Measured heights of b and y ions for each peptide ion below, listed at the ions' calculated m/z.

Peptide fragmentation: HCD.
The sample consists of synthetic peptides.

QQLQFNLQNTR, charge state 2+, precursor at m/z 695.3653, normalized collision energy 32
175.1190 18 y1
257.1244 31 b2
276.1666 12 y2
370.2085 22 b3
390.2096 24 y3
498.2671 1 b4
510.7647 1 y8++
518.2681 30 y4
631.3522 33 y5
745.3951 64 y6
892.4636 100 y7
1020.5221 69 y8
1133.6062 79 y9
1261.6648 4 y10

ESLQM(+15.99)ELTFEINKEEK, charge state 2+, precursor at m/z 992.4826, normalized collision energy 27
147.1128 15 y1
276.1554 30 y2
405.1980 15 y3
458.2245 21 b4
533.2930 21 y4
647.3359 42 y5
760.4199 36 y6
763.8740 27 y12++
827.9033 36 y13++
847.3866 24 b7
884.4453 58 y14++
889.4625 36 y7
919.4299 18 b15++
927.9613 18 y15++
1036.5310 91 y8
1137.5786 100 y9
1250.6627 55 y10
1379.7053 42 y11
1526.7407 55 y12

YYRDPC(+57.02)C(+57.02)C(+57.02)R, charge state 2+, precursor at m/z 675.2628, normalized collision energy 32
175.1190 8 y1
327.1339 5 b2
335.1496 2 y2
376.6355 2 y5++
428.1763 2 b6++
483.2350 6 b3
495.1802 3 y3
512.1995 4 y7++
598.2620 65 b4
752.2637 100 y5
855.3454 4 b6
867.2906 9 y6
1015.3760 4 b7
1175.4067 2 b8

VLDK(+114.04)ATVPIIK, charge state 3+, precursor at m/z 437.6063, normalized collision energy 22
147.1128 5 y1
213.1598 16 b2
235.6705 38 y4++
260.1969 8 y2
285.2047 2 y5++
285.6659 3 b4++
321.1845 4 b5++
328.1867 3 b3
371.7083 7 b6++
373.2809 1 y3
421.2425 5 b7++
470.3337 100 y4
492.3160 6 y8++
549.8295 31 y9++
569.4021 15 y5
570.3246 2 b4
606.3715 21 y10++
641.3617 7 b5
670.4498 21 y6
741.4869 13 y7
742.4094 21 b6
841.4778 11 b7

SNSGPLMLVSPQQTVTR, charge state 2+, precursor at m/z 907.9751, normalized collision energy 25
175.1190 4 y1
202.0822 2 b2
276.1666 4 y2
346.1357 1 b4
375.2350 2 y3
476.2827 4 y4
556.2725 4 b6
604.3413 2 y5
687.3130 9 b7
735.4109 13 y13++
763.9216 8 y14++
800.3971 8 b8
807.4376 7 y15++
829.4526 41 y7
899.4655 23 b9
916.4847 100 y8
986.4976 6 b10
1015.5531 51 y9
1128.6372 53 y10
1259.6776 21 y11
1372.7617 2 y12
1469.8145 4 y13
1526.8359 2 y14
1613.8679 1 y15

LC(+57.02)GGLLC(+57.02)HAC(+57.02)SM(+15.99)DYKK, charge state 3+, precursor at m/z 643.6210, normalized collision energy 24
147.1128 4 y1
274.1220 26 b2
275.2078 1 y2
331.1435 2 b3
388.1649 2 b4
438.2711 3 y3
501.2490 2 b5
578.2497 1 y9++
658.2650 4 y10++
714.8071 8 y11++
746.2960 2 b13++
771.3491 3 y12++
787.3655 1 y6
799.8598 6 y13++
828.3705 100 y14++
908.3859 30 y15++
947.3961 1 y7
1018.4332 2 y8

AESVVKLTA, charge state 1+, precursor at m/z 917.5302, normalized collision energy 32
201.0870 38 b2
288.1190 56 b3
387.1874 91 b4
432.2816 63 y4
486.2558 41 b5
531.3501 18 y5
614.3508 12 b6
727.4349 100 b7
828.4825 23 b8